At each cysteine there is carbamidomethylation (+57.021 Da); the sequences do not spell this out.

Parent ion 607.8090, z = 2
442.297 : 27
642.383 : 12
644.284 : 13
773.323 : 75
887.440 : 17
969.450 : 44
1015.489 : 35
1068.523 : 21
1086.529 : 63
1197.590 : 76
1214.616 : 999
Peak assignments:
442.297 → y4
642.383 → y6
1015.489 → y9
1086.529 → y10
644.284 → b6
773.323 → b7
969.450 → b9
1068.523 → b10
1214.616 → p
Hits:
1. KAEDEAEPVVK | 0.99
PTMs: none; Chemical formula: C52H87N13O20; Calculated mass: 1213.6190 Da; Precursor mass error: -12.8 ppm; Intensity explained: 93%; Bonds covered: 7 of 10; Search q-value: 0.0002; Source protein: RRM domain-containing protein (PDIGIT_LOCUS4584, A0A9W4U8S1); Species: Periconia digitata; Measured neutral mass: 1213.603 Da

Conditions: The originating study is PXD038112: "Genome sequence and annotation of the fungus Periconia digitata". Source organism: Periconia digitata. Digestion protease: trypsin. Instrument of acquisition: timsTOF Pro.